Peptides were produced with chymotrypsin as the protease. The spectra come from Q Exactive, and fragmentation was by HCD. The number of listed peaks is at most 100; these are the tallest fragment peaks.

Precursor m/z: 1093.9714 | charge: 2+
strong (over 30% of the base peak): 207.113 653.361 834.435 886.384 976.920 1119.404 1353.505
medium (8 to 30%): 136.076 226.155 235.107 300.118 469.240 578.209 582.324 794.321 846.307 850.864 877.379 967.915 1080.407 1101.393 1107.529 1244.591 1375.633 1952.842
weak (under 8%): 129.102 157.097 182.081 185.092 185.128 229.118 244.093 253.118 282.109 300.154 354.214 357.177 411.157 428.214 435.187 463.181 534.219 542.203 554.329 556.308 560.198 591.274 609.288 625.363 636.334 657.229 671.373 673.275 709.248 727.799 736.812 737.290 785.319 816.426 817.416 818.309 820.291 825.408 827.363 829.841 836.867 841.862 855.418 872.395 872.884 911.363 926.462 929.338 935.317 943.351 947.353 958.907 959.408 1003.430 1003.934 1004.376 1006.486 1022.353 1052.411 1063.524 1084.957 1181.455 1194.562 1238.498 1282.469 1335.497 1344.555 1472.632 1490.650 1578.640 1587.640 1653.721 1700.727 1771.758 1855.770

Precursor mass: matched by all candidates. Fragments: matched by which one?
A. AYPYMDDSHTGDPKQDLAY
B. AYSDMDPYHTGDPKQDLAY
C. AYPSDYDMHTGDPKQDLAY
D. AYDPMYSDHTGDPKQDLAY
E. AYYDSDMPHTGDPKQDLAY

Pick C, AYPSDYDMHTGDPKQDLAY. Matched fragment ions of the b and y series: 20 for A, 19 for B, 24 for C, 19 for D and 20 for E.

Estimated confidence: 99%
Fragment assignments:
- 182.081: y1 +Y
- 253.118: y2 +A
- 609.288: y5 +QDL
- 834.435: y7 +PK
- 1006.486: y9 +GD
- 1107.529: y10 +T
- 1244.591: y11 +H
- 1375.633: y12 +M
- 1490.650: y13 +D
- 1653.721: y14 +Y
- 827.363: y14(2+)
- 1855.770: y16 +SD
- 1952.842: y17 +P
- 976.920: y17(2+)
- 235.107: b2 +AY
- 534.219: b5 +PSD
- 943.351: b8 +YDM
- 1080.407: b9 +H
- 1181.455: b10 +T
- 1353.505: b12 +GD
- 1578.640: b14 +PK
- 911.363: b16(2+) +QD
- 967.915: b17(2+) +L
- 1003.430: b18(2+) +A
- 591.274: y5-H2O
- 816.426: y7-H2O
- 817.416: y7-NH3
- 1335.497: b12-H2O
- 958.907: b17-H2O(2+)
- 959.408: b17-NH3(2+)
- 207.113: a2
- 1052.411: a9
- 1084.957: parent-H2O(2+)
- 157.097: int(PS-CO)
- 185.092: int(PS)
- 185.128: int(LA)
- 226.155: int(PK)
- 229.118: int(DL)
- 244.093: int(QD)
- 282.109: int(PSD-H2O)
- 300.118: int(PSD)
- 300.154: int(DLA)
- 354.214: int(PKQ)
- 357.177: int(QDL)
- 428.214: int(QDLA)
- 463.181: int(YPSD)
- 469.240: int(DPKQ)
- 578.209: int(PSDYD)
- 582.324: int(PKQDL)
- 653.361: int(PKQDLA)
- 709.248: int(PSDYDM)
- 136.076: Y immonium
- 1003.934: b18(2+) isotope